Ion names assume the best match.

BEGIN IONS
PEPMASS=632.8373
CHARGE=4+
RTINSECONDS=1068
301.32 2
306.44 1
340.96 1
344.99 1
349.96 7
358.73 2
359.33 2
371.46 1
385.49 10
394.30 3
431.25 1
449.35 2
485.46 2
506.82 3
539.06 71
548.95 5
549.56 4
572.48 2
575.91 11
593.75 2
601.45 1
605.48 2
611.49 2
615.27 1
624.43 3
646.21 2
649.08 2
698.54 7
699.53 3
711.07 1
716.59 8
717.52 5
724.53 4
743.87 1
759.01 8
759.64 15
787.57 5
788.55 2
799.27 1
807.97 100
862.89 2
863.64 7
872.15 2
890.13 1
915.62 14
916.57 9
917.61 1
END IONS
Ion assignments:
ion	m/z
y3 +PSR	359.33
y8++	548.95
y12++	759.01
y13+++ +P	539.06
b3 +(+229.16)-APS	485.46
b4 +S	572.48
b6 +GS	716.59
b7 +A	787.57
b8 +Q	915.62
b6-H2O	698.54
b7-H2O++	385.49
b6-H2O iso1	699.53
b7 iso1	788.55
b8 iso1	916.57
Hits:
- (+229.16)-APSSGSAQPPEGHPGK(+229.16)PEPSR (confidence 0.99)
Modified residues: a TMT 6/10/11-plex tag on the N-terminus and a TMT 6/10/11-plex tag on K16
Molecular formula: C103[13C]8H176N30[15N]2O35
Theoretical neutral mass: 2527.3185 Da
Mass error: +0.6 ppm
Cleavages seen: 8 of 20
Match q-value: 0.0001
Species: Homo sapiens
Order taken from the database: A1-S3, G5-S6, P10-H13, P14-E18, P19-R21

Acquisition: Sampled organism(s): Homo sapiens. The proteins had been digested by trypsin. MS/MS on Orbitrap Fusion Lumos, fragmentation by CID. Fragments were measured at unit resolution, so match them within 0.5 m/z.